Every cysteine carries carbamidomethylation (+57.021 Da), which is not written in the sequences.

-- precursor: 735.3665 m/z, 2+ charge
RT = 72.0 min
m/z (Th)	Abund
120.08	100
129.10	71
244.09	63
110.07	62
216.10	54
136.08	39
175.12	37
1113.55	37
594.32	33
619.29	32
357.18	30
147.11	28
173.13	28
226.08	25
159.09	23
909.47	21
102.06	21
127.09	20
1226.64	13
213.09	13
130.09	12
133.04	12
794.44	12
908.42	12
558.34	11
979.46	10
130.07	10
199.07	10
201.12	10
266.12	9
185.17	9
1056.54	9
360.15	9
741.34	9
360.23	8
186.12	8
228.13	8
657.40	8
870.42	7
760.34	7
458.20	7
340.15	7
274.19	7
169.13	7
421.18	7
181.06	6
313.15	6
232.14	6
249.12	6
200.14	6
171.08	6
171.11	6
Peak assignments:
120.08  imm F
129.10  y1-H2O
244.09  b2
216.10  a2
1113.55  y10
594.32  y5
357.18  b3
147.11  y1
173.13  int. TV-CO
226.08  b2-H2O
909.47  y8
102.06  imm E
1226.64  y11
130.09  y1-NH3
794.44  y7
201.12  int. TV
1056.54  y9
360.23  y3
340.15  b3-NH3
171.11  int. LG
Plausible peptides:
#1 NELGFDTVSFNVK (prob. 0.99)
Modified residues: none
Elemental formula: C66H100N16O22
Theoretical neutral mass: 1468.7198 Da
Precursor error: -0.9 ppm
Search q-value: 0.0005
Taxon: Dreissena polymorpha
Order not fixed by the main ion series: N1-E2, T7-V8, S9-F10, N11-V12

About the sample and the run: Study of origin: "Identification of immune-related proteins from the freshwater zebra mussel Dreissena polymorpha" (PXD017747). Sample species: Dreissena polymorpha. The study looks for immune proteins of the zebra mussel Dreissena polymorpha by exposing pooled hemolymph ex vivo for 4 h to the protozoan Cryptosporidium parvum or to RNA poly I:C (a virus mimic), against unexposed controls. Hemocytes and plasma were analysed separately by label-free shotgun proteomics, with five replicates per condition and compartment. Enzyme used for proteolysis: trypsin. Data acquired on Q Exactive HF.